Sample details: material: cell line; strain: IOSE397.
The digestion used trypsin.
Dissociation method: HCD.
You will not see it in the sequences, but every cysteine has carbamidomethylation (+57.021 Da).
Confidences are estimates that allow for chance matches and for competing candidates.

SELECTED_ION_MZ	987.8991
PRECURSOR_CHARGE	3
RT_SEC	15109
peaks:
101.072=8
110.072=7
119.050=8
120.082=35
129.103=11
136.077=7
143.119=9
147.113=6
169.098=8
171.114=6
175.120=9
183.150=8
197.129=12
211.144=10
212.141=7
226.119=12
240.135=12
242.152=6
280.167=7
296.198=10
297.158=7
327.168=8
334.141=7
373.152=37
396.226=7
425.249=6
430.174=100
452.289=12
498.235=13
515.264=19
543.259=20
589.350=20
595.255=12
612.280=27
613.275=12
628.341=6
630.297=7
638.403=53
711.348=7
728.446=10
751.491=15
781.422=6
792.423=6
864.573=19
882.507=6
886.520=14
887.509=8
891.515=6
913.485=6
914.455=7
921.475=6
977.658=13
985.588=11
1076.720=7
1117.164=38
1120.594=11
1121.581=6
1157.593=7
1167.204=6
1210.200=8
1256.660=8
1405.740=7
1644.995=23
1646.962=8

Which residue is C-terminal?
Arginine (R)

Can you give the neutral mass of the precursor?
Multiplying (m/z − 1.00728) by 3 gives a neutral mass of 2960.675 Da.

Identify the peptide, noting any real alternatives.
1) [Gln->pyro-Glu]-QFNGLSVPILQHPDLQDVLLIPVIGPR (confident)

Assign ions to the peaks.
b(4) = 430.174, y(6) = 638.403, y(20)^2 = 1117.164, b(3) = 373.152, immonium F = 120.082, b(6)-18 = 612.280, y(15) = 1644.995, b(5) = 543.259, int(PILQH) = 589.350, a(5) = 515.264, y(8) = 864.573, y(7) = 751.491, y(9) = 977.658, int(PILQ) = 452.289, int(VP) = 197.129, b(6)-17 = 613.275, int(PI) = 211.144, int(GL-28) = 143.119, y(1) = 175.120, int(PI-28) = 183.150, immonium Q = 101.072, y(22)^2 = 1210.200, b(6) = 630.297, immonium H = 110.072, b(7)-18 = 711.348, y(10) = 1076.720, b(9)-18 = 921.475, y(16)^2 = 891.515, y(16)-18^2 = 882.507, y(4)-17 = 425.249, int(LQ) = 242.152, int(GL) = 171.114